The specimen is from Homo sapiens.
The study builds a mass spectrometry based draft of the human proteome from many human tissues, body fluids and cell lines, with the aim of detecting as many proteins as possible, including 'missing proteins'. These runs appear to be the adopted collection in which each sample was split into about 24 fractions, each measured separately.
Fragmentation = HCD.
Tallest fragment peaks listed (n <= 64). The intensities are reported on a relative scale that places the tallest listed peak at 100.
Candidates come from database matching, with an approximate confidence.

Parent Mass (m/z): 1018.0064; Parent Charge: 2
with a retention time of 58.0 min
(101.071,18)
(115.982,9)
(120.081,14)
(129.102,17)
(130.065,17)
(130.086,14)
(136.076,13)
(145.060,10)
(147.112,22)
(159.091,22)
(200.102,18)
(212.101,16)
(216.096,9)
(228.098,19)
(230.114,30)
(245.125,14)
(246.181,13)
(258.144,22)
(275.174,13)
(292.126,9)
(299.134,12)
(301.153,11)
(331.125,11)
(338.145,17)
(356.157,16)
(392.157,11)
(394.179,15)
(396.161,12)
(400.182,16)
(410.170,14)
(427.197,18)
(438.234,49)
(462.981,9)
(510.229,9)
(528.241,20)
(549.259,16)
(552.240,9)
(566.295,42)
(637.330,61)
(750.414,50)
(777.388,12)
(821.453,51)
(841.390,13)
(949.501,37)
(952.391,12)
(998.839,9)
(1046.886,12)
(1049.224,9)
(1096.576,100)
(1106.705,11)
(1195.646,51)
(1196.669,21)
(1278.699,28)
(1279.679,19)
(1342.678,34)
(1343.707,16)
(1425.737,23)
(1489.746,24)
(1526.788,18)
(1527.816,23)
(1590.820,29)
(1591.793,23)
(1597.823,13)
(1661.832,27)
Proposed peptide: GSTQATFM(ox)VFQALAQYQK
Reliability: fairly confident
Formula: C91H139N23O28S
Cleavages seen: 14 of 17
Protein match: Complement C3 (C3, P01024)
Position in protein: 1267-1284
Species: Homo sapiens
Neutral mass: 2033.998 Da
Fragment matches: imm(Q) at 101.071, imm(F) at 120.081, y1-H2O at 129.102, y1-NH3 at 130.086, imm(Y) at 136.076, b2 at 145.060, y1 at 147.112, QA internal at 200.102, TQ-H2O internal at 212.101, b3-H2O at 228.098, TQ internal at 230.114, y2-NH3 at 258.144, y2 at 275.174, QY internal at 292.126, b4-H2O at 356.157, FM(ox)V internal at 394.179, TFM(ox) internal at 396.161, b5-H2O at 427.197, y3 at 438.234, b6-H2O at 528.241, y4 at 566.295, y5 at 637.330, y6 at 750.414, y7 at 821.453, y8 at 949.501, y9 at 1096.576, y10 at 1195.646, y11 at 1342.678, y12 at 1489.746, y13-CH4SO at 1526.788, y14 at 1661.832